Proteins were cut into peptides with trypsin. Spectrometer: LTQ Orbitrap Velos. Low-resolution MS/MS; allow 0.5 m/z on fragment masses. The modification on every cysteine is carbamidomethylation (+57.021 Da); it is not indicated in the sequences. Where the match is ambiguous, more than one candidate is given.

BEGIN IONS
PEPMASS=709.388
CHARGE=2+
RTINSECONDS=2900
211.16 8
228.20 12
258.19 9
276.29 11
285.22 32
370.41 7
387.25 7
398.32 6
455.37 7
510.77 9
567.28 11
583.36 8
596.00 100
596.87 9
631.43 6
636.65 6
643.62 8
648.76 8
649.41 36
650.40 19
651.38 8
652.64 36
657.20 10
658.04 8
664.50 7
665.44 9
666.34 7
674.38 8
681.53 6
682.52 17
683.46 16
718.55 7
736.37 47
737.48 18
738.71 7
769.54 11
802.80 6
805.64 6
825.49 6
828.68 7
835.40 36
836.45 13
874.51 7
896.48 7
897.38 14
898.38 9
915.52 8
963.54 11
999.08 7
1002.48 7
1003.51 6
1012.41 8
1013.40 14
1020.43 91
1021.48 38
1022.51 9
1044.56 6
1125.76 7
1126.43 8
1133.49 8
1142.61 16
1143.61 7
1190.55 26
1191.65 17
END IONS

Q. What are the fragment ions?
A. 596.00 y11^2, 1020.43 y9, 736.37 y6, 1021.48 y9 iso1, 652.64 y12^2, 835.40 y7, 649.41 y5, 285.22 b3, 1190.55 y11, 650.40 y5 iso1, 737.48 y6 iso1, 1191.65 y11 iso1, 682.52 b7, 1142.61 b11, 1013.40 b10, 836.45 y7 iso1, 228.20 b2, 567.28 y10^2, 276.29 y2, 963.54 y8, 769.54 b8, 665.44 b7-NH3, 258.19 y2-H2O, 510.77 y9^2, 583.36 b6, 211.16 b2-NH3, 370.41 a4, 664.50 b7-H2O, 1143.61 b11 iso1, 1002.48 y9-H2O, 1125.76 b11-NH3, 455.37 b5, 387.25 y3-H2O, 631.43 y5-H2O, 398.32 b4

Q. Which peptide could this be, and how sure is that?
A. NLGIGKVSPFEEK
Reliability: 99%

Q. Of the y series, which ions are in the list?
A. y2, y5, y6, y7, y8, y9, y10, y11 and y12.

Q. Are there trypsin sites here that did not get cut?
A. 1, C-terminal to K6.